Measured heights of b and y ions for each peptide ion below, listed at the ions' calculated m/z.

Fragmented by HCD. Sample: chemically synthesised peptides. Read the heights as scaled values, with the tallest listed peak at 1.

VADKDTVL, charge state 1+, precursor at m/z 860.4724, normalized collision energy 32
	171.1128 ... 0.112 b2
	286.1397 ... 0.192 b3
	414.2347 ... 0.245 b4
	529.2617 ... 1.000 b5
	575.3399 ... 0.187 y5
	630.3093 ... 0.894 b6
	690.3668 ... 0.161 y6
	729.3777 ... 0.811 b7
	761.4039 ... 0.052 y7

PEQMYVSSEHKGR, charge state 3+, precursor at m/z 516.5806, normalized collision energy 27
	175.1190 ... 0.045 y1
	227.1026 ... 0.577 b2
	232.1404 ... 0.098 y2
	249.1508 ... 0.140 y4++
	355.1612 ... 0.302 b3
	357.1881 ... 0.089 y6++
	360.2354 ... 0.129 y3
	400.7041 ... 0.221 y7++
	450.2383 ... 0.157 y8++
	486.2017 ... 0.109 b4
	497.2943 ... 0.168 y4
	531.7700 ... 0.423 y9++
	594.7531 ... 0.023 b10++
	597.2902 ... 0.476 y10++
	626.3369 ... 0.092 y5
	649.2650 ... 0.140 b5
	658.8006 ... 0.016 b11++
	661.3195 ... 1.000 y11++
	713.3689 ... 0.125 y6
	725.8408 ... 0.800 y12++
	748.3334 ... 0.076 b6
	800.4009 ... 0.345 y7
	899.4694 ... 0.148 y8
	1062.5327 ... 0.126 y9
	1193.5731 ... 0.021 y10

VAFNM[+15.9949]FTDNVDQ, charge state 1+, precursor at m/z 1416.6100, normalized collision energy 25
	579.2595 ... 0.116 b5
	691.2893 ... 0.070 y6
	726.3279 ... 0.154 b6
	827.3756 ... 0.082 b7
	838.3577 ... 0.188 y7
	942.4026 ... 0.256 b8
	985.3931 ... 0.203 y8
	1056.4456 ... 0.351 b9
	1099.4360 ... 0.089 y9
	1155.5139 ... 1.000 b10
	1246.5045 ... 0.093 y10
	1270.5409 ... 0.283 b11

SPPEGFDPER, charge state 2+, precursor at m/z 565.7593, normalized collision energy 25
	175.1190 ... 0.022 y1
	185.0921 ... 0.347 b2
	282.1448 ... 0.028 b3
	401.2143 ... 0.195 y3
	411.1874 ... 0.050 b4
	468.2089 ... 0.014 b5
	473.7169 ... 0.443 y8++
	516.2413 ... 0.031 y4
	522.2433 ... 0.491 y9++
	615.2773 ... 0.018 b6
	663.3097 ... 0.030 y5
	720.3311 ... 0.141 y6
	730.3043 ... 0.070 b7
	849.3737 ... 0.085 y7
	946.4265 ... 1.000 y8
	956.3996 ... 0.003 b9

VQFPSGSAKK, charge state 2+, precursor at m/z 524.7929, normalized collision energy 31
	147.1128 ... 0.098 y1
	228.1343 ... 0.870 b2
	275.2078 ... 0.020 y2
	337.6952 ... 0.118 y7++
	375.2027 ... 0.146 b3
	411.2294 ... 0.119 y8++
	475.2587 ... 0.012 y9++
	490.2984 ... 0.023 y5
	577.3304 ... 0.088 y6
	674.3832 ... 0.929 y7
	821.4516 ... 1.000 y8
	949.5101 ... 0.019 y9